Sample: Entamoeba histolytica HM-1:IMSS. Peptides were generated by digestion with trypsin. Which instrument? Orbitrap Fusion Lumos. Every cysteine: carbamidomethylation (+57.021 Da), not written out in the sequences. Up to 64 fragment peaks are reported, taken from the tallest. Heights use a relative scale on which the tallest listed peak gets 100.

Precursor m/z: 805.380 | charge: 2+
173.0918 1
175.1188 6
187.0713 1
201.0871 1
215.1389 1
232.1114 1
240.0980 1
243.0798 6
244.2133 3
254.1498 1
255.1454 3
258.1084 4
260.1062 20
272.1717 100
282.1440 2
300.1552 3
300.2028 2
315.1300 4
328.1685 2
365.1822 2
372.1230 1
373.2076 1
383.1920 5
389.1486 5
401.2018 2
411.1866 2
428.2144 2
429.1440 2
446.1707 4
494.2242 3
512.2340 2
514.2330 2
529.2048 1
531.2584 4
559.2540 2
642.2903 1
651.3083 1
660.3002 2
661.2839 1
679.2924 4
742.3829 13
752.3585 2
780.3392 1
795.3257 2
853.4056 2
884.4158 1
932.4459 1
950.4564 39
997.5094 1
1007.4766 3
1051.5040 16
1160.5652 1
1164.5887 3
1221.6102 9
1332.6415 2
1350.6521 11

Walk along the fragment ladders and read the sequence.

The precursor sits at m/z 805.380 with charge 2+, so the neutral mass is 1608.745 Da.

y series, C-terminal residue first, counted from water plus a proton (19.018):
y1 175.1188: +156.1010 = R
y2 272.1717: +97.0529 = P
y? 651.3083: +379.1366 = a gap (residues unknown)
y? 752.3585: +101.0502 = T
y? 853.4056: +101.0471 = T
y? 950.4564: +97.0508 = P
y? 1051.5040: +101.0476 = T
y? 1164.5887: +113.0847 = L/I
y? 1221.6102: +57.0215 = G
y? 1350.6521: +129.0419 = E
Last y ion to MH+: 259.10 = perhaps C(+57.02) + V, or M + Q (order unknown)

b fragments, read from the N-terminus, starting with one proton (1.007):
b2 260.1062: +259.0989 = perhaps C(+57.02) + V, or M + Q (order unknown)
b3 389.1486: +129.0424 = E
b4 446.1707: +57.0221 = G
b5 559.2540: +113.0833 = L/I
b6 660.3002: +101.0462 = T

Result: [259.0989]EGLTPTT[379.1366]PR, incomplete where a mass is shown. L is written for L/I.

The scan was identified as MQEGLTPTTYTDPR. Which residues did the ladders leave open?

259.0989 = MQ (calculated 259.099)
379.1366 = YTD (calculated 379.138)
The peptide's calculated mass is 1608.745 Da.

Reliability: 99%
Peak annotations:
175.1188,y1
187.0713,EG internal
215.1389,LT internal
232.1114,a2
240.0980,QE-H2O internal
243.0798,b2-NH3
255.1454,y2-NH3
258.1084,QE internal
260.1062,b2
272.1717,y2
282.1440,EGL-H2O internal
300.1552,EGL internal
315.1300,QEG internal
372.1230,b3-NH3
389.1486,b3
401.2018,EGLT internal
428.2144,QEGL internal
429.1440,b4-NH3
446.1707,b4
531.2584,a5
559.2540,b5
642.2903,b6-H2O
651.3083,y5
660.3002,b6
679.2924,PTTYTD internal
752.3585,y6
853.4056,y7
932.4459,y8-H2O
950.4564,y8
1051.5040,y9
1164.5887,y10
1221.6102,y11
1332.6415,y12-H2O
1350.6521,y12